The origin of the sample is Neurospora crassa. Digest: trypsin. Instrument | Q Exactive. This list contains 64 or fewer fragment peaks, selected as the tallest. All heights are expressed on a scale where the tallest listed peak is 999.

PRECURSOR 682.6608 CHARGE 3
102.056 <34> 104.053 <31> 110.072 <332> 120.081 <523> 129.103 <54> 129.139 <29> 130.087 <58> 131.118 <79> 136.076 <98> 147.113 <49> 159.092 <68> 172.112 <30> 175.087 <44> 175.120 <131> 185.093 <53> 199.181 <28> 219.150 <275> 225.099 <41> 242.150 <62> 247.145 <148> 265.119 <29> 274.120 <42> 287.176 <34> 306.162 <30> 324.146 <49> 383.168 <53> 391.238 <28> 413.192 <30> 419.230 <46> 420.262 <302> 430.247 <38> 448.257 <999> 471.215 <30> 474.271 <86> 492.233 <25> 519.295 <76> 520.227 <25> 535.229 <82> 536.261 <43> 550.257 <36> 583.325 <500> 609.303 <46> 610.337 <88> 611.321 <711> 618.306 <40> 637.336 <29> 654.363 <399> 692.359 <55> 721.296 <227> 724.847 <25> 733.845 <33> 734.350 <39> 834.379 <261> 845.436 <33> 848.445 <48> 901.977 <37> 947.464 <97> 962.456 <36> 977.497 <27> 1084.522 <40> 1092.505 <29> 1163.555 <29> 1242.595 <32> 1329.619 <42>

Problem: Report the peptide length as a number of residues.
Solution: Residues: 17.

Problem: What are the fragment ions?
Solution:
mz,ion
175.120,y1 +R
535.229,y4 +AC[+57.0215]E
721.296,y6 +GE
834.379,y7 +L
947.464,y8 +I
1084.522,y9 +H
1242.595,y11 +SA
1329.619,y12 +S
733.845,y13^2 +H
247.145,b2 +FV
962.456,b8
550.257,b9^2 +H
724.847,y13-18^2
219.150,a2
383.168,int. HSSA
471.215,int. FWH
102.056,immonium E
110.072,immonium H
120.081,immonium F
159.092,immonium W
734.350,y13^2 M+1

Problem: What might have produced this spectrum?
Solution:
#1 FVFWHSSAHILGEAC[+57.0215]ER [secure]

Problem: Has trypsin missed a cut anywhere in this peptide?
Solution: No missed cleavages.

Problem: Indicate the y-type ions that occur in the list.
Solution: y1, y4, y6, y7, y8, y9, y11, y12 and y13.

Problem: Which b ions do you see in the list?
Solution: b2, b8 and b9.

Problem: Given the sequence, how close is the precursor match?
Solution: From the calculated m/z, 682.6599, an error of +1.4 ppm follows.